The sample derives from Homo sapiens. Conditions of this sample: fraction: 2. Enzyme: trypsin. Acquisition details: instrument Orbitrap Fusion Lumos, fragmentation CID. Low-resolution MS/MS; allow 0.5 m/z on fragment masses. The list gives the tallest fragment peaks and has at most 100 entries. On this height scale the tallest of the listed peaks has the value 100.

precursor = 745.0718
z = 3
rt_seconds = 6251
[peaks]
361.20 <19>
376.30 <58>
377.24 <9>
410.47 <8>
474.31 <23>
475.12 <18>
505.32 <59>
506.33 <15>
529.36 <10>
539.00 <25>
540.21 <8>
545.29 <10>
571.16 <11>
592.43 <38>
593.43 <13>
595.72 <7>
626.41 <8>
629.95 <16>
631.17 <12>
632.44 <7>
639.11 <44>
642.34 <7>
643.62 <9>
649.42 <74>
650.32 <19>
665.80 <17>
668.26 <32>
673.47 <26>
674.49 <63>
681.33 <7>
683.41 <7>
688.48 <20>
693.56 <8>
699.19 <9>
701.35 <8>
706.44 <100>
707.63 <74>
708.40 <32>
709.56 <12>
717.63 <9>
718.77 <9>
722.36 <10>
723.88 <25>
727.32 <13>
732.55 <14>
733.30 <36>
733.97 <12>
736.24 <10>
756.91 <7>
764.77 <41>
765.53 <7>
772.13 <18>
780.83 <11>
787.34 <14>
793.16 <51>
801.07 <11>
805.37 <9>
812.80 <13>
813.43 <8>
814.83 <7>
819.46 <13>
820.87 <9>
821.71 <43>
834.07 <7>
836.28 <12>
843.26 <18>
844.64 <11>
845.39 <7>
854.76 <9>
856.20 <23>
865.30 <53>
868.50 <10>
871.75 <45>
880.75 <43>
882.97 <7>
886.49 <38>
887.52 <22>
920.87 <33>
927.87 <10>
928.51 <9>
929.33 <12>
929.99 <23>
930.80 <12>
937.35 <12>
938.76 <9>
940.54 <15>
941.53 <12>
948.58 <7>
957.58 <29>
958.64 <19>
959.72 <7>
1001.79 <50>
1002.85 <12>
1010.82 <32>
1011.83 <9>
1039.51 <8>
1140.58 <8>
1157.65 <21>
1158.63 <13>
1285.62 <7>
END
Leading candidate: NVFIAQNVASLQELGGSEK(tmt), 0.99
Formula: C95[13C]4H162N25[15N]O32
Error: -0.8 ppm
Intensity explained: 55%
Cleavages seen: 17 of 18
Protein's organism: Homo sapiens
Observed mass: 2232.194 Da
Peaks accounted for: 361.20 b3 | 376.30 y1 | 377.24 y1 isotope | 410.47 y6++ | 474.31 b4 | 505.32 y2 | 506.33 y2 isotope | 539.00 y8++ | 545.29 b5 | 592.43 y3 | 593.43 y3 isotope | 595.72 y9++ | 632.44 y4-NH3 | 639.11 y10++ | 643.62 b12++ | 649.42 y4 | 650.32 y4 isotope | 673.47 b6 | 674.49 y11++ | 706.44 y5 | 723.88 y12++ | 764.77 b14++ | 793.16 b15++ | 819.46 y6 | 821.71 b16++ | 865.30 b17++ | 868.50 b8-H2O | 880.75 y15++ | 886.49 b8 | 887.52 b8 isotope | 937.35 y16++ | 948.58 y7 | 957.58 b9 | 958.64 b9 isotope | 1010.82 y17++ | 1157.65 b11 | 1158.63 b11 isotope | 1285.62 b12